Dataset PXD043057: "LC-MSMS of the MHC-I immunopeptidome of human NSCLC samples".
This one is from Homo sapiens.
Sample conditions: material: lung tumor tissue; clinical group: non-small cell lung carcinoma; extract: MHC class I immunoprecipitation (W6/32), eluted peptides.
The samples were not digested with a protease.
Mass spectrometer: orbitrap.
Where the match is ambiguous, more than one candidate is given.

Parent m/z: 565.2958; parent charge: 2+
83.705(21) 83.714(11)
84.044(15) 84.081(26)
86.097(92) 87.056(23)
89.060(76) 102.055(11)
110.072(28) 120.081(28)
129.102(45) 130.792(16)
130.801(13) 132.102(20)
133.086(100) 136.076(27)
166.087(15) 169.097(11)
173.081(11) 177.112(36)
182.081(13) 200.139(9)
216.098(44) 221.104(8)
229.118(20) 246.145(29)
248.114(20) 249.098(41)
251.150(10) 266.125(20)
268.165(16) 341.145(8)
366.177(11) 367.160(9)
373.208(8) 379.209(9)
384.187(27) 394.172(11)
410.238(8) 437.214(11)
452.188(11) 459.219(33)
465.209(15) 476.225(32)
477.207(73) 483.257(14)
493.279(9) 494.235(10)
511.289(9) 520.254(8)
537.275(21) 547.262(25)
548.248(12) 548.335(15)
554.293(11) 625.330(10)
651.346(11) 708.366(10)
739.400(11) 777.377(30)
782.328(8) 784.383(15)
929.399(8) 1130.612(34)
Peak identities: 86.097 (immonium L/I), 87.056 (immonium N), 132.102 (y1), 216.098 (b2), 229.118 (y2-NH3), 246.145 (y2), 268.165 (internal PAV), 366.177 (b4-H2O), 367.160 (b4-NH3), 384.187 (b4), 410.238 (internal PAVAA), 483.257 (b5), 511.289 (internal PAVAAT), 554.293 (b6), 625.330 (b7), 708.366 (b8-H2O)
Possible identities:
1. TNPAVAATSANL, 0.99
Mods: none
Chemical formula: C47H80N14O18
Theoretical neutral mass: 1128.5775 Da
Explained intensity: 25%
Bonds covered: 7 of 11
From protein: Mucin-1 (MUC1, P15941)